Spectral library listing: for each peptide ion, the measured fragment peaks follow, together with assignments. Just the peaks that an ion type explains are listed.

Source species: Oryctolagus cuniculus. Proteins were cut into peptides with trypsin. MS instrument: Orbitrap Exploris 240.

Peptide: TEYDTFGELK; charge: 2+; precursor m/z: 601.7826
120.081 <531> [F immonium] 129.102 <577> [y1-H2O] 130.086 <247> [y1-NH3] 136.076 <1000> [Y immonium] 147.113 <385> [y1]
203.103 <748> [a2] 231.097 <365> [b2] 260.197 <174> [y2] 446.263 <174> [y4] 593.334 <127> [y5]
694.380 <233> [y6] 791.405 <134> [y7-H2O] 809.407 <211> [y7] 972.471 <309> [y8]
Confidence: 0.99

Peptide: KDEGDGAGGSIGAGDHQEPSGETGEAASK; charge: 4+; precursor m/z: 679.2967
110.071 <337> [H immonium] 129.102 <1000> [y1-H2O] 130.086 <202> [y1-NH3] 147.113 <530> [y1] 234.145 <355> [y2]
305.183 <198> [y3] 376.217 <313> [y4] 438.173 <304> [internal-GDHQ] 545.220 <216> [b5] 562.289 <375> [y6]
602.241 <269> [b6] 663.332 <564> [y7] 673.273 <337> [b7] 787.318 <401> [b9] 841.357 <278> [b18^2]
849.400 <216> [y9] 855.372 <254> [y18-H2O^2] 856.350 <753> [b10-H2O] 857.335 <305> [b10-NH3] 864.378 <855> [y18^2]
874.353 <925> [b10] 936.423 <216> [y10] 1015.468 <184> [y11-H2O] 1033.482 <751> [y11] 1162.533 <169> [y12]
Confidence: 0.99

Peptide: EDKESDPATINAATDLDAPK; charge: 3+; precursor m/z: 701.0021
129.102 <1000> [y1-H2O] 130.086 <216> [y1-NH3] 147.113 <546> [y1] 244.165 <593> [y2] 315.203 <275> [y3]
430.233 <160> [y4] 478.208 <159> [b9-H2O^2] 543.318 <160> [y5] 658.340 <191> [y6] 686.262 <433> [b6-H2O]
704.272 <422> [b6] 759.388 <385> [y7] 830.426 <561> [y8] 854.361 <158> [b8-H2O] 872.360 <230> [b8]
901.463 <286> [y9] 955.402 <447> [b9-H2O] 973.406 <273> [b9] 1015.510 <422> [y10]
Confidence: 0.99